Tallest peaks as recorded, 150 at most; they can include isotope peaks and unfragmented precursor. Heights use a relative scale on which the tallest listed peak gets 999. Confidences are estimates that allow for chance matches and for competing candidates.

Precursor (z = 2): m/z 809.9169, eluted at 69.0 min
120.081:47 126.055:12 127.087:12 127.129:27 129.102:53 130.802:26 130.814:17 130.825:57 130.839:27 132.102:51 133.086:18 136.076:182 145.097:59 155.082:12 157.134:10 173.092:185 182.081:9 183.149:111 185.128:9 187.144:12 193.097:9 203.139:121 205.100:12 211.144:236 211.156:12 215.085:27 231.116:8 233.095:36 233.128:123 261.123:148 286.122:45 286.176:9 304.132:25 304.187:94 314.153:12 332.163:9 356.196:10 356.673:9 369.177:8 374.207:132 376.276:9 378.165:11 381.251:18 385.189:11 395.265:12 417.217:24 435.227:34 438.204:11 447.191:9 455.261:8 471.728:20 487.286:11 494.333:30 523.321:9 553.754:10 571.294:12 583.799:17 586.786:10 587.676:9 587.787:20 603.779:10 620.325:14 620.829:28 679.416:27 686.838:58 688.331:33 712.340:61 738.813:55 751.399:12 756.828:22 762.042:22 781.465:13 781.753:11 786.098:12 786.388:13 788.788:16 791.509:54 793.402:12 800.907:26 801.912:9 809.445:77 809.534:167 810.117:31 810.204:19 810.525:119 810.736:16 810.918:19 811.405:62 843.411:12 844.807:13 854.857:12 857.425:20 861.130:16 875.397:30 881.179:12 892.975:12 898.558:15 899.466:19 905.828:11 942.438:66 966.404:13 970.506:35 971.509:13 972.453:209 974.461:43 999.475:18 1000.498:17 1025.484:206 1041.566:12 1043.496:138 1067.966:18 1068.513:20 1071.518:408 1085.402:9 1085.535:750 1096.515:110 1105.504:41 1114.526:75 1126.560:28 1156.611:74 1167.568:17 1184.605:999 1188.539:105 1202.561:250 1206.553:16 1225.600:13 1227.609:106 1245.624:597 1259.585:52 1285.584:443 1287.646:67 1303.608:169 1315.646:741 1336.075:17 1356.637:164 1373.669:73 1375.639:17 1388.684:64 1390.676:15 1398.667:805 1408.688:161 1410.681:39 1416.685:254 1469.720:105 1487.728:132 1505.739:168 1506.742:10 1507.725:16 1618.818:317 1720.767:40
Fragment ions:
132.102 y1 +L
203.139 y2 +A
304.187 y3 +T
435.227 y4 +M
1245.624 y12
1408.688 y13 +Y
1505.739 y14 +P
211.144 b2 +IP
374.207 b3 +Y
899.466 b8
970.506 b9 +A
1085.535 b10 +D
1184.605 b11 +V
1315.646 b12 +M
1416.685 b13 +T
1487.728 b14 +A
185.128 y2-H2O
286.176 y3-H2O
417.217 y4-H2O
1227.609 y12-H2O
1390.676 y13-H2O
356.196 b3-H2O
1068.513 b10-NH3
1167.568 b11-NH3
583.799 b11-H2O++
1469.720 b14-H2O
183.149 a2
1156.611 a11
1287.646 a12
800.907 prec-H2O++
1618.818 prec
127.087 int PG-CO
145.097 int TA-CO
155.082 int PG
173.092 int TA
205.100 int MT-CO
215.085 int MT-H2O
231.116 int VM
233.095 int MT
233.128 int PY-CO
261.123 int PY
286.122 int MTA-H2O
304.132 int MTA
314.153 int VMT-H2O
332.163 int VMT
447.191 int DVMT
136.076 immonium Y
971.509 b9 13C
1506.742 y14 13C
Suggested sequence: IPYPGRTNADVMTAL [near certain]
Calculated monoisotopic mass: 1617.8185 Da | Bond coverage: 10 of 14 | Protein: Tyrosine-protein kinase Lyn (LYN, P07948) | Residues: 442-456 | Neutral mass: 1617.819 Da | Order taken from the database: P4-N8

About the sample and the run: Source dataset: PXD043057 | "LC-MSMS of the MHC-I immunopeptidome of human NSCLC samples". The sample was prepared from Homo sapiens. Recorded for this sample: material: lung tumor tissue; clinical group: non-small cell lung carcinoma; extract: MHC class I immunoprecipitation (W6/32), eluted peptides. Undigested sample; no protease applied. These spectra were measured on orbitrap.